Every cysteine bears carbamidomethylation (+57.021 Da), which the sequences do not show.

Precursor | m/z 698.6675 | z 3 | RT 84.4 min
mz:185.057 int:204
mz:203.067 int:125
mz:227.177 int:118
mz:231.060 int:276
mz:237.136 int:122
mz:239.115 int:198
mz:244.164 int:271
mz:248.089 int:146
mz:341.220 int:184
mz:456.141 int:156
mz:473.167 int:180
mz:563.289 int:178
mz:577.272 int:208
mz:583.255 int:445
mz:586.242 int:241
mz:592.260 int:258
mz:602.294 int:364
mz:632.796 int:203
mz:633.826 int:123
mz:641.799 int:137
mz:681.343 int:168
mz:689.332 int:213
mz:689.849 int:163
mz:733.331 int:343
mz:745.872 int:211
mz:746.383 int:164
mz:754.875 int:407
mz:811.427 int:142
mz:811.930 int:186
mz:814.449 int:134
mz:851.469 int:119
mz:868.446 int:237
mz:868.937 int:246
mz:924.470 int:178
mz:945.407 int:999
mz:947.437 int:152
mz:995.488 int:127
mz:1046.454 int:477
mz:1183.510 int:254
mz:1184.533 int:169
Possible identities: {"DDQNLLLVHTPDMPENSR": "almost certain, 99%"}
Modified residues: none; Chemical formula: C87H140N26O32S; Backbone bonds with an ion: 10 of 17; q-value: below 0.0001; Observed mass: 2092.981 Da; Order not shown by the fragments: P11-D12, P14-R18
Labelled peaks:
y(8): 945.407
y(9): 1046.454
y(10)-H2O(2+): 583.255
y(13)(2+): 754.875
y(5): 602.294
y(6): 733.331
b(2): 231.060
y(10)(2+): 592.260
y(10): 1183.510
b(5): 586.242
y(15)(2+): 868.446
y(12)-H2O(2+): 689.332
y(13)-H2O(2+): 745.872
y(11)-H2O(2+): 632.796
int. HT: 239.115
y(14)(2+) iso1: 811.930
int. NLL: 341.220
b(4): 473.167
b(12)(2+): 681.343
b(4)-NH3: 456.141
y(14)(2+): 811.427
y(11)(2+): 641.799
a(2): 203.067
int. VH: 237.136
int. LL: 227.177

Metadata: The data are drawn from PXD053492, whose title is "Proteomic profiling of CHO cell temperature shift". Sample organism: Cricetulus griseus. Cells were lysed in RIPA buffer with sonication, then digested with trypsin by semi-automated SP3. Peptides were separated by nano C18 reversed-phase LC with a 150 min gradient and analysed by Orbitrap DDA (top 20 HCD) in positive mode. Sample conditions: strain: CHO-K1 (monoclonal antibody producing); material: cells; medium: SFM-II; treatment: temperature shift to 31 °C. Protein digestion was performed with trypsin. The measurements used Orbitrap Eclipse as the mass spectrometer and HCD for fragmentation.